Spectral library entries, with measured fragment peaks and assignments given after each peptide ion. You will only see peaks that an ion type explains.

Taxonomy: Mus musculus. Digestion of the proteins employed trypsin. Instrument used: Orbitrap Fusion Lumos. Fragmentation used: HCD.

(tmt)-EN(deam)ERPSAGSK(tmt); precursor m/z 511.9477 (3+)
230.170:33 <tag ion>
331.217:5 <a1>
359.213:11 <b1>
376.276:21 <y1>
380.195:28 <b4^2+>
388.229:9 <y6^2+>
457.767:6 <y7-NH3^2+>
463.308:10 <y2>
466.280:24 <y7^2+>
474.240:76 <b2>
505.945:10 <prec-H2O^3+>
520.329:37 <y3>
521.800:4 <y8-H2O^2+>
530.801:100 <y8^2+>
575.285:6 <a3>
588.317:8 <y9^2+>
591.366:15 <y4>
603.282:16 <b3>
678.398:17 <y5>
742.356:29 <b4-NH3>
757.442:4 <y6-H2O>
775.451:51 <y6>
926.437:4 <b6-NH3>
Est. probability: 99%

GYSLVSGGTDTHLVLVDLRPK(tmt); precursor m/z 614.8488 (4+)
136.076:43 <Y immonium>
193.097:53 <a2>
221.092:18 <b2>
230.170:12 <tag ion>
290.114:29 <b3-H2O>
308.124:20 <b3>
371.760:100 <y4^2+>
376.276:11 <y1>
403.198:7 <b4-H2O>
473.328:39 <y2>
535.349:6 <y7^2+>
584.884:20 <y8^2+>
641.426:16 <y9^2+>
709.955:11 <y10^2+>
710.457:13 <y10^2+ M+1>
742.513:19 <y4>
857.540:6 <y5>
1069.692:11 <y7>
1168.758:10 <y8>
Est. probability: 99%

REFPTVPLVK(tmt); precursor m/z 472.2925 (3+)
120.081:5 <F immonium>
171.113:3 <internal-PT-CO>
181.097:3 <internal-PT-H2O>
183.149:40 <internal-PL-CO>
199.108:3 <internal-PT>
211.144:16 <internal-PL>
230.170:23 <tag ion>
269.125:10 <b2-NH3>
286.151:9 <b2>
343.245:4 <y4^2+>
376.276:64 <y1>
405.225:11 <a3>
416.193:6 <b3-NH3>
433.220:24 <b3>
475.345:100 <y2>
588.428:51 <y3>
603.325:27 <a5>
613.309:48 <b5-H2O>
631.320:34 <b5>
685.481:38 <y4>
702.393:72 <a6>
730.388:20 <b6>
Est. probability: 99%

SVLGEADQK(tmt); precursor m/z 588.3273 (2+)
143.118:3 <internal-LG-CO>
159.077:5 <internal-GE-CO>
159.113:78 <a2>
171.113:17 <internal-LG>
187.071:19 <internal-GE>
187.108:50 <b2>
201.087:4 <internal-EA>
216.098:8 <internal-DQ-CO>
230.170:42 <tag ion>
244.093:6 <internal-DQ>
258.109:10 <internal-GEA>
282.182:5 <b3-H2O>
300.156:15 <internal-LGE>
300.192:6 <b3>
357.214:4 <b4>
371.193:3 <internal-LGEA>
373.136:7 <internal-GEAD>
376.276:73 <y1>
486.324:6 <y2-H2O>
487.308:29 <y2-NH3>
504.335:100 <y2>
601.353:3 <y3-H2O>
602.338:3 <y3-NH3>
619.368:69 <y3>
672.388:3 <y4-H2O>
673.372:3 <y4-NH3>
690.399:81 <y4>
801.431:5 <y5-H2O>
819.441:22 <y5>
858.452:6 <y6-H2O>
859.436:4 <y6-NH3>
876.462:91 <y6>
989.546:27 <y7>
Est. probability: 99%